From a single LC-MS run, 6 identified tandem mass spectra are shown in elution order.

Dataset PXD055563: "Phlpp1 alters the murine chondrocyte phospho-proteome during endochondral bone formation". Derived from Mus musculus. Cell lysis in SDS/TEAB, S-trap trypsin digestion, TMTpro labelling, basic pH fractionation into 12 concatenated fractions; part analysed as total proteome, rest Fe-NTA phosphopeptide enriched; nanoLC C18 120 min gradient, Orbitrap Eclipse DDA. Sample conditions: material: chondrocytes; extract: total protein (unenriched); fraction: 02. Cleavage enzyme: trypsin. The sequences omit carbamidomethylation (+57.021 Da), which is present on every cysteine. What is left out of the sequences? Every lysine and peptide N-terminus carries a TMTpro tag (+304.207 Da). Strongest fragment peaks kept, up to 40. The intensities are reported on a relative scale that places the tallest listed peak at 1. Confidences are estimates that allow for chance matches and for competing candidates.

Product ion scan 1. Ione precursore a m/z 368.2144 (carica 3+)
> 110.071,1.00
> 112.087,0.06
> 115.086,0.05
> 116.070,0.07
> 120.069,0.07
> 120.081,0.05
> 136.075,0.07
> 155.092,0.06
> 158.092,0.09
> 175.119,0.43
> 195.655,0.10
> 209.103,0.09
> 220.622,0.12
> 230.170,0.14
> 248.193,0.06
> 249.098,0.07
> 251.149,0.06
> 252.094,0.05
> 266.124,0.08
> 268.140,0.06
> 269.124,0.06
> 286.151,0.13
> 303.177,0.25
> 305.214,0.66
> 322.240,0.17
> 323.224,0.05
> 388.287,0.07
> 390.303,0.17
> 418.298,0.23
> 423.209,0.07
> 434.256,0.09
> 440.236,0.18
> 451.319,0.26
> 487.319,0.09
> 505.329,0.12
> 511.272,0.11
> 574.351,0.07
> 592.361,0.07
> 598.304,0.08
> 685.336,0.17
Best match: ISSAHQR (confidence 0.99)
PTMs: only the fixed ones | Backbone bonds with an ion: 6 of 6 | Organism: Mus musculus | Measured neutral mass: 1101.621 Da | Order not fixed by the main ion series: none
Fragment matches: y1 175.119; y2 303.177; y3 440.236; y3++ 220.622; y4 511.272; y5 598.304; y6 685.336; b1 418.298; b2 505.329; b3 592.361; y1-NH3 158.092; y2-NH3 286.151; y3-NH3 423.209; b2-H2O 487.319; b3-H2O 574.351; a1 390.303; internal-AH 209.103; internal-HQ 266.124; imm(H) 110.071; imm(R-NH3) 112.087; intact tag 305.214

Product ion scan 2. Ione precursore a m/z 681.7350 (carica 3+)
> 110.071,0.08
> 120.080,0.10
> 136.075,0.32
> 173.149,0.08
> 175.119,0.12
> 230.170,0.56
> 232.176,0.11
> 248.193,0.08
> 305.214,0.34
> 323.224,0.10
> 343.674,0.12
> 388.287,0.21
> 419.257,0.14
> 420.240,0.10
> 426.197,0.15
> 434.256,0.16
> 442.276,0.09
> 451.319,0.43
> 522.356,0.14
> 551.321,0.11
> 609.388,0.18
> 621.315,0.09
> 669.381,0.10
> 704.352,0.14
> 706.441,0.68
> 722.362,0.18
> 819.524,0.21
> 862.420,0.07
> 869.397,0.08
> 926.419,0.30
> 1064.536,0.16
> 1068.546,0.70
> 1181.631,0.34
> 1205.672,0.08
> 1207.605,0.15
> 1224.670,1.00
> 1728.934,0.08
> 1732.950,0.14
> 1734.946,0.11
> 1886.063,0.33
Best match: NKEEDLPSAK (confidence 0.99)
PTMs: only the fixed ones | Backbone bonds with an ion: 6 of 9 | Organism: Mus musculus | Measured neutral mass: 2042.183 Da | Order not fixed by the main ion series: K2-D5
Fragment matches: y1 451.319; y2 522.356; y3 609.388; y4 706.441; y5 819.524; b1 419.257; b5 1224.670; b6++ 669.381; intact tag 305.214

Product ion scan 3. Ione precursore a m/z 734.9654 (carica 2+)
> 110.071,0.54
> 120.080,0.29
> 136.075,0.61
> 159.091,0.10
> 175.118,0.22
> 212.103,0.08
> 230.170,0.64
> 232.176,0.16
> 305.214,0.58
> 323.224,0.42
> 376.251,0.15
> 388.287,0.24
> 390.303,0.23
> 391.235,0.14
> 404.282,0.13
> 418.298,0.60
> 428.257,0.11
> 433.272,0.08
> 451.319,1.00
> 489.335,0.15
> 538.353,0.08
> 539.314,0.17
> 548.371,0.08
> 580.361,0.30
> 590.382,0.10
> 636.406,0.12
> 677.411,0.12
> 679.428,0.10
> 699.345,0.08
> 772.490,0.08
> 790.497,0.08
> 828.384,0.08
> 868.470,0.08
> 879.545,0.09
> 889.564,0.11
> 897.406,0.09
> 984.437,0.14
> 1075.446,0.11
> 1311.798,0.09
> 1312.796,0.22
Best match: LATSLVEK (confidence 0.99)
PTMs: only the fixed ones | Backbone bonds with an ion: 7 of 7 | Organism: Mus musculus | Measured neutral mass: 1467.916 Da | Order not fixed by the main ion series: none
Fragment matches: y1 451.319; y2 580.361; y3 679.428; y5 879.545; b1 418.298; b2 489.335; b3 590.382; b4 677.411; b5 790.497; b6 889.564; b5-H2O 772.490; a1 390.303; intact tag 305.214

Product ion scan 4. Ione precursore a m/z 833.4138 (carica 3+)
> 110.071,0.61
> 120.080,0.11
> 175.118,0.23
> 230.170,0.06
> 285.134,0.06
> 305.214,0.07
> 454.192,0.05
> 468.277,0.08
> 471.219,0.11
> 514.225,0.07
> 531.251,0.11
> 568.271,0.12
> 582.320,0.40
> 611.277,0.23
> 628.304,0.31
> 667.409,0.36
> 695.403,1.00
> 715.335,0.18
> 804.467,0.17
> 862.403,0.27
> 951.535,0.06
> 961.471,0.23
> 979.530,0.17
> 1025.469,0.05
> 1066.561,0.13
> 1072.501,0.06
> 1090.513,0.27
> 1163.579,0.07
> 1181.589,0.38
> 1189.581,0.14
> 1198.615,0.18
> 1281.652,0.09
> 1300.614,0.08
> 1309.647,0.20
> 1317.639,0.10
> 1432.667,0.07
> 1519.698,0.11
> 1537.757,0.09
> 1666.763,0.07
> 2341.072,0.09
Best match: YGGLHFSDQVEVFSPPGSDR (confidence 0.99)
PTMs: only the fixed ones | Backbone bonds with an ion: 15 of 19 | Organism: Mus musculus | Measured neutral mass: 2497.220 Da | Order not fixed by the main ion series: P16-D19
Fragment matches: y1 175.118; y5 531.251; y6 628.304; y7 715.335; y8 862.403; y9 961.471; y10 1090.513; y11 1189.581; y12 1317.639; y13 1432.667; y14 1519.698; y15 1666.763; b1 468.277; b3 582.320; b4 695.403; b6 979.530; b7 1066.561; b8 1181.589; b9 1309.647; b11 1537.757; y5-NH3 514.225; y6-NH3 611.277; y10-H2O 1072.501; y12-NH3 1300.614; b8-H2O 1163.579; a4 667.409; a6 951.535; a9 1281.652; internal-HF 285.134; internal-PPGSD 454.192; imm(H) 110.071; imm(F) 120.080; intact tag 305.214

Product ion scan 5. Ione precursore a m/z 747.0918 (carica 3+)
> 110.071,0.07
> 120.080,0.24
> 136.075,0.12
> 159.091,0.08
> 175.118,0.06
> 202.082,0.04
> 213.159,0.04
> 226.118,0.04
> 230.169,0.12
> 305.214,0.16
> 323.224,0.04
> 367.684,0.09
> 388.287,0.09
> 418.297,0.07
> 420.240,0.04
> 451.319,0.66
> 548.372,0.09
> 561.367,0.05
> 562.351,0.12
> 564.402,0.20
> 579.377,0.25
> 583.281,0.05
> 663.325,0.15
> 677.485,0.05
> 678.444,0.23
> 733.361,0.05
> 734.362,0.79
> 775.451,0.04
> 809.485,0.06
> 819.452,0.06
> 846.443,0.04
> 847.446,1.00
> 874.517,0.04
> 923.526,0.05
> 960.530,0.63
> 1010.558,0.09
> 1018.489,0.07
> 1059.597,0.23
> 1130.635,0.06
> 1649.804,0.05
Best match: DDGAAILVAVSNMVQK (confidence 0.99)
PTMs: only the fixed ones | Backbone bonds with an ion: 13 of 15 | Organism: Mus musculus | Measured neutral mass: 2238.254 Da | Order not fixed by the main ion series: D2-A4
Fragment matches: y1 451.319; y2 579.377; y3 678.444; y4 809.485; y5 923.526; y6 1010.558; b1 420.240; b4 663.325; b5 734.362; b6 847.446; b7 960.530; b8 1059.597; b9 1130.635; y2-H2O 561.367; y2-NH3 562.351; a6 819.452; internal-SN 202.082; internal-LV 213.159; intact tag 305.214

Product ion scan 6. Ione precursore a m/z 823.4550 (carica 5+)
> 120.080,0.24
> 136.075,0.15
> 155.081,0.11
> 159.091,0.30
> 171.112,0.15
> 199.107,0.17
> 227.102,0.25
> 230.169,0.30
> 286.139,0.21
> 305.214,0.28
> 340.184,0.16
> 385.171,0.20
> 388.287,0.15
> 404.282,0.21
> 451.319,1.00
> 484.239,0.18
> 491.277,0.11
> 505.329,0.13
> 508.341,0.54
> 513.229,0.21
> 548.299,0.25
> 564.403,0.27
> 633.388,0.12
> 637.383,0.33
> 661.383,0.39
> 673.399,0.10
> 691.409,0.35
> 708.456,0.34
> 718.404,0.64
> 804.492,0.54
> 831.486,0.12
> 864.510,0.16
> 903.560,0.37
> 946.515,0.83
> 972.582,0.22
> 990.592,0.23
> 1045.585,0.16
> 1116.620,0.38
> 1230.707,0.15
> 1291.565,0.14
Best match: GEGIGLDVALPTGEVTLPGVSGDVSLPEIATGGLEGK (confidence 0.90)
PTMs: only the fixed ones | Backbone bonds with an ion: 12 of 36 | Organism: Mus musculus | Measured neutral mass: 4112.239 Da | Order not fixed by the main ion series: G1-E2, L10-T31, G32-L34
Fragment matches: y1 451.319; y2 508.341; y3 637.383; y6 864.510; b2 491.277; b3 548.299; b4 661.383; b5 718.404; b6 831.486; b7 946.515; b8 1045.585; b9 1116.620; a4 633.388; internal-PG 155.081; internal-GI 171.112; internal-PT 199.107; internal-PE 227.102; internal-GLD 286.139; internal-LPE 340.184; internal-PTGE 385.171; internal-PTGEV 484.239; internal-PGVSGD 513.229; intact tag 305.214